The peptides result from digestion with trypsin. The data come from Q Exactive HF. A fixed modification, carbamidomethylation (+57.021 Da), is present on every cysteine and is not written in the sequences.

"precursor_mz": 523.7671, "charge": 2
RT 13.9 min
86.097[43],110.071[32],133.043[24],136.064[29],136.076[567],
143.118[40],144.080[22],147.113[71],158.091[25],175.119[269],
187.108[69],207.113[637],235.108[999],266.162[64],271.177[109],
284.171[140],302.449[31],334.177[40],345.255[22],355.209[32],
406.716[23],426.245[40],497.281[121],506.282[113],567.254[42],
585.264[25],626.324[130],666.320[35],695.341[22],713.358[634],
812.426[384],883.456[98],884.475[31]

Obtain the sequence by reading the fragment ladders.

The precursor ion at m/z 523.7671 carries charge 2+, so its neutral mass is 1045.520 Da.

The y series is read from the C-terminus and starts from water plus a proton (19.018):
y1 147.113: +128.095 = K
y2 284.171: +137.058 = H
y3 355.209: +71.038 = A
y4 426.245: +71.036 = A
y5 497.281: +71.036 = A
y6 626.324: +129.043 = E
y7 713.358: +87.034 = S
y8 812.426: +99.068 = V
y9 883.456: +71.030 = A
Subtracting the last y ion from MH+: 163.07 = Y

b series read N-terminus first; origin at a proton (1.007):
b2 235.108: +234.101 = a mass that would fit A + Y, or F + S, or H + P
b3 334.177: +99.069 = V

Calculated mass 1045.519 Da; matched peptide YAVSEAAAHK.

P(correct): 0.99
Annotated peaks:
- 110.071: Imm-H
- 136.076: Imm-Y
- 147.113: y1
- 187.108: VS internal
- 207.113: a2
- 235.108: b2
- 266.162: y2-H2O
- 284.171: y2
- 334.177: b3
- 355.209: y3
- 406.716: y8 2+
- 426.245: y4
- 497.281: y5
- 626.324: y6
- 695.341: y7-H2O
- 713.358: y7
- 812.426: y8
- 883.456: y9